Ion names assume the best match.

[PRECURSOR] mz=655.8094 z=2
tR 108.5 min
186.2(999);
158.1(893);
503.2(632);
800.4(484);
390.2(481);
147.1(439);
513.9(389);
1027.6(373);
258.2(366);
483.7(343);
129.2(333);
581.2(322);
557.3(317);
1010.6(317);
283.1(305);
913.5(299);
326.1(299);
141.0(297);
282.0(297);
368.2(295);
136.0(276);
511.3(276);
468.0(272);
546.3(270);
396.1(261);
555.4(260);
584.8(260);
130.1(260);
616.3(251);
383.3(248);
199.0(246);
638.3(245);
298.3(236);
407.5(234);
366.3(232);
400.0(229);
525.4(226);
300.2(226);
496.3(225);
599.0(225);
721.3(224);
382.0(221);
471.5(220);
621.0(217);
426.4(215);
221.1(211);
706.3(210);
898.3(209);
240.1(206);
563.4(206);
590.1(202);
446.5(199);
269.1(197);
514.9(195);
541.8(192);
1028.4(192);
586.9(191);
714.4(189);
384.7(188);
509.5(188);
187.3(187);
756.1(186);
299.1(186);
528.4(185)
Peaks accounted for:
* 129.2 = y1-H2O
* 147.1 = y1
* 158.1 = a2
* 186.2 = b2
* 282.0 = b3-H2O
* 283.1 = b3-NH3
* 300.2 = b3
* 366.3 = y6^2
* 390.2 = y3
* 396.1 = b4-NH3
* 503.2 = y4
* 563.4 = y9^2
* 599.0 = y10^2
* 616.3 = y5
* 714.4 = y6-NH3
* 800.4 = y7-H3PO4
* 898.3 = y7
* 913.5 = y8-H3PO4
* 1027.6 = y9-H3PO4
Call: NANLS[+79.9663]DIINEK (secure, 99%)
PTMs: phosphorylation on S5
Elemental formula: C51H88N15O23P
Monoisotopic mass: 1309.5915 Da
Share of listed intensity explained: 40%
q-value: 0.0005
From protein: Chromatin-remodeling ATPase INO80 (INO80, P53115)
Protein positions: 129-139

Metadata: Sampled organism(s): Saccharomyces cerevisiae. The digestion used trypsin. Mass spectrometer: Orbitrap Fusion Lumos. Fragment m/z values are accurate only to about 0.5.